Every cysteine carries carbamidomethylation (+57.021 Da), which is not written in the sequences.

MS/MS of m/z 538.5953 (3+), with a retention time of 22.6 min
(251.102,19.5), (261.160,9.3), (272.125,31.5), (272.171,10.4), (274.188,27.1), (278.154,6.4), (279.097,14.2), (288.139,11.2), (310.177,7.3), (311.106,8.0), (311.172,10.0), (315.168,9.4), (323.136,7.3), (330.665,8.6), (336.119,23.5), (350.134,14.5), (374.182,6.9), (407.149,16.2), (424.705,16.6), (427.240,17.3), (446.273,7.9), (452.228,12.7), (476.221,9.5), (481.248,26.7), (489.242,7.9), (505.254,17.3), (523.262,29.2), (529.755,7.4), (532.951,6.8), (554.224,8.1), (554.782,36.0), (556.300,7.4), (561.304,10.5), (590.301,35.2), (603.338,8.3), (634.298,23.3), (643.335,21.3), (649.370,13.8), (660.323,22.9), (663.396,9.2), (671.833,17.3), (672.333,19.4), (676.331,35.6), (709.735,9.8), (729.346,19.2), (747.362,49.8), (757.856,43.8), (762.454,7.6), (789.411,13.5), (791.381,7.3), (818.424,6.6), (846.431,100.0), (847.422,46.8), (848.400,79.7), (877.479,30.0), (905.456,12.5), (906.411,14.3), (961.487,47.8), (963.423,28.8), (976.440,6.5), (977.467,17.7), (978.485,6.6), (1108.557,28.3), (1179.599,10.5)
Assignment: VGDYAFLTSHAYNR, probability 0.99
Mods: none | Formula: C73H104N20O22 | Calculated mass: 1612.7634 Da | Mass error: +0.4 ppm | Cleavages seen: 11 of 13 | Protein: Uncharacterized protein (MXAN_2087, Q1DAK7) | Protein positions: 175-188 | Species: Myxococcus xanthus | Measured neutral mass: 1612.764 Da | Stretches of unproven order: Y12-R14
What each peak is: 452.228 = y3, 523.262 = y4, 660.323 = y5, 330.665 = y5 2+, 747.362 = y6, 374.182 = y6 2+, 848.400 = y7, 424.705 = y7 2+, 961.487 = y8, 481.248 = y8 2+, 1108.557 = y9, 554.782 = y9 2+, 1179.599 = y10, 590.301 = y10 2+, 671.833 = y11 2+, 729.346 = y12 2+, 757.856 = y13 2+, 272.125 = b3, 505.254 = y4-H2O, 251.102 = int DY-CO, 261.160 = int FL, 279.097 = int DY, 336.119 = int GDY, 350.134 = int DYA, 672.333 = y11 2+ isotope
Probable co-eluting peptide: AKDILFDVR [z=2] - 274.188 = y2, 315.168 = b3, 649.370 = y5, 762.454 = y6, 877.479 = y7

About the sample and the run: The material is from Myxococcus xanthus DK 1622. Sample details: strain: DK1622 background; material: cells. Enzymatic digestion was performed using trypsin. The measurements used Orbitrap Exploris 480 as the mass spectrometer and HCD for fragmentation.